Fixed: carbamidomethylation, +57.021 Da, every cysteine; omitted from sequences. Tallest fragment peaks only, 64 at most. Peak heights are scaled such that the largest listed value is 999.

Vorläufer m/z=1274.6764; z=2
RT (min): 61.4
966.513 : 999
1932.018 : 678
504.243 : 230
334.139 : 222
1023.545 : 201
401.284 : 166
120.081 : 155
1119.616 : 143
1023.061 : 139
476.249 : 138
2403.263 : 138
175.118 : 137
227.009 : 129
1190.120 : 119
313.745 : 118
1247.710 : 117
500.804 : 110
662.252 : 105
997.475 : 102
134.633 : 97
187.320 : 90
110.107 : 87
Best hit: AVFGELPSGGGTVEKFQLQSDLLR (0.90)
Monoisotopic mass: 2547.3333 Da; Mass error: +1.9 ppm; Share of listed intensity explained: 71%; Taxon: Homo sapiens; Neutral mass: 2547.338 Da
Peak assignments: 120.081 (F immonium) | 175.118 (y1) | 334.139 (internal-FGE) | 401.284 (y3) | 476.249 (a5) | 504.243 (b5) | 966.513 (y18++) | 1023.061 (y19++) | 1119.616 (y9) | 1247.710 (y10) | 1932.018 (y18)

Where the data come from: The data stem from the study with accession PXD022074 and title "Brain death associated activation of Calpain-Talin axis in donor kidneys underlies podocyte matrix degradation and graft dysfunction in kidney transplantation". Species of origin: Homo sapiens. Sample conditions: run type: fraction series; material: kidney cortex biopsy, pooled; fraction: gel slice 16. The enzyme used for digestion was trypsin. Data were collected on Q Exactive HF.